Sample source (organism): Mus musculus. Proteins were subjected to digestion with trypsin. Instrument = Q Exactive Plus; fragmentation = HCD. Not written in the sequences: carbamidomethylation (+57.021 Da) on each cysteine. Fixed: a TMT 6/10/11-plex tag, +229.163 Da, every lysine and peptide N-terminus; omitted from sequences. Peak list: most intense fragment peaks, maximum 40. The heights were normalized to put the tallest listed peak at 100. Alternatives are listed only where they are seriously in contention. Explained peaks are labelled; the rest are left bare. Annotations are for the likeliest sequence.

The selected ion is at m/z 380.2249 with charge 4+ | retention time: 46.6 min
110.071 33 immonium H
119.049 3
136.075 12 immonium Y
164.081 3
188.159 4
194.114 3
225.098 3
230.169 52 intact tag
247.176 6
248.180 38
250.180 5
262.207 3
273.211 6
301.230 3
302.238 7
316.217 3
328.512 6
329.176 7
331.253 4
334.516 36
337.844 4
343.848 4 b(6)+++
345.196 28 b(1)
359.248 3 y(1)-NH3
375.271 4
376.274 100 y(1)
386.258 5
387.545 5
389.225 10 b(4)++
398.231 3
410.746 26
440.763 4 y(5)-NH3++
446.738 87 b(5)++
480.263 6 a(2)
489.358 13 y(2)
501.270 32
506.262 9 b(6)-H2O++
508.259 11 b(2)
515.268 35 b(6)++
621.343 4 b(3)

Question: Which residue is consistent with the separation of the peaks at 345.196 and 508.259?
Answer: The two peaks differ by 163.063; this matches tyrosine (Y), residue mass 163.063.

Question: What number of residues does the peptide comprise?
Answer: Residues: 8.

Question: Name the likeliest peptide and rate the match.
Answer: DYIRDHIK, confident, 99%

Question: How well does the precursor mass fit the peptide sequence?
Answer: The calculated m/z is 380.2265, so the error is -4.1 ppm.

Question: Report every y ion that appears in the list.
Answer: y1 and y2.

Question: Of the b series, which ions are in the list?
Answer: b1, b2, b3, b4, b5 and b6.